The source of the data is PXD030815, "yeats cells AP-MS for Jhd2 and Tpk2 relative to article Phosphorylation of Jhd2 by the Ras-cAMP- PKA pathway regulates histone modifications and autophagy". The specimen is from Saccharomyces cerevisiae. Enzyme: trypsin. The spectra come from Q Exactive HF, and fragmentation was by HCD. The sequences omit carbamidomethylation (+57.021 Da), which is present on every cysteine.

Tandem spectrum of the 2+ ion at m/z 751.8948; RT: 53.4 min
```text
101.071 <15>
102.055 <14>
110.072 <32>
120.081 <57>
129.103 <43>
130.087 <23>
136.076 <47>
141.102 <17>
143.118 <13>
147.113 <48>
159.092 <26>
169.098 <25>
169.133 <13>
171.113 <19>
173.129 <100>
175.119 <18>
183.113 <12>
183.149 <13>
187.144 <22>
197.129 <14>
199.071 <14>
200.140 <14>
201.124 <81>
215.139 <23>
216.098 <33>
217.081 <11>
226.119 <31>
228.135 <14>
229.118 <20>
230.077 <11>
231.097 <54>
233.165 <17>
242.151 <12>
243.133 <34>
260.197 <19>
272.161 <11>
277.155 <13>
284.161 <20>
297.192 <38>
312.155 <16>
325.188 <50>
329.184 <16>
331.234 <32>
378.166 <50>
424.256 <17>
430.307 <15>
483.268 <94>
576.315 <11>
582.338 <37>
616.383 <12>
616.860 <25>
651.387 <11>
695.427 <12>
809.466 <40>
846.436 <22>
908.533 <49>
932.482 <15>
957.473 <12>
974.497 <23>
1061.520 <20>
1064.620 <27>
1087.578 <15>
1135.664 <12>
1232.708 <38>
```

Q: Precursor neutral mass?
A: Applying (m/z − 1.00728) × 2 yields 1501.775 Da.

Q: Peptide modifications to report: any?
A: No modification to report.

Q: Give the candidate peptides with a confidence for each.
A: SLTNLQDDWVAIK
Conf.: very high

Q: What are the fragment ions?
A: y1 at 147.113 | y2 at 260.197 | y3 at 331.234 | y4 at 430.307 | y5 at 616.383 | y7 at 846.436 | y8 at 974.497 | y9 at 1087.578 | b2 at 201.124 | y1-H2O at 129.103 | y1-NH3 at 130.087 | y8-NH3 at 957.473 | b2-H2O at 183.113 | b3-H2O at 284.161 | a2 at 173.129 | int(LTN) at 329.184 | imm(Q) at 101.071 | imm(W) at 159.092

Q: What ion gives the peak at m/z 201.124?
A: What appears at m/z 201.124 is b2, namely the first 2 residues (SL), charge 1+.

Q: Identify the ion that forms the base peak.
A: m/z 173.129 is labelled a2, which refers to the first 2 residues (SL), charge 1+, minus CO.